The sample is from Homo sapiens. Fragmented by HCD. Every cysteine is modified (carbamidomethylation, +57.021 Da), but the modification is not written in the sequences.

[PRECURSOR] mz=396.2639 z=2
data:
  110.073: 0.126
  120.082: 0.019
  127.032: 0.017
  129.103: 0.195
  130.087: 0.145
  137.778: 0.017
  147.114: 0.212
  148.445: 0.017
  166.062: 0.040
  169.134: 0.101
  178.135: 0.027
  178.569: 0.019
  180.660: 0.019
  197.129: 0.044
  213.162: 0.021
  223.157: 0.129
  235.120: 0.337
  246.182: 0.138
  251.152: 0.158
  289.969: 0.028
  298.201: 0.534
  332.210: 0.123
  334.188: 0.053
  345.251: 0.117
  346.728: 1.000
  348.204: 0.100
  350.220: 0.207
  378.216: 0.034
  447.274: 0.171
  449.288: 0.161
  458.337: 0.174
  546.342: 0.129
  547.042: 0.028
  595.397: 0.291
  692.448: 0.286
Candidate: VPHIVVK
Assignment confidence: firm, 99%
PTMs: none
Formula: C38H66N10O8
Precursor error: +8.5 ppm
Matched intensity: 93%
Protein: Mediator of RNA polymerase II transcription subunit 17 (MED17, Q9NVC6)
Residues: 322-328
Species: Homo sapiens
Observed mass: 790.513 Da
Residues the ladder does not order: none
Peak assignments: 147.114: y(1)+, 246.182: y(2)+, 345.251: y(3)+, 458.337: y(4)+, 595.397: y(5)+, 298.201: y(5)++, 692.448: y(6)+, 346.728: y(6)++, 197.129: b(2)+, 334.188: b(3)+, 447.274: b(4)+, 546.342: b(5)+, 129.103: y(1)-H2O+, 130.087: y(1)-NH3+, 169.134: a(2)+, 213.162: int IV, 223.157: int HI-CO, 235.120: int PH, 251.152: int HI, 348.204: int PHI, 350.220: int HIV, 449.288: int HIVV, 110.073: imm(H)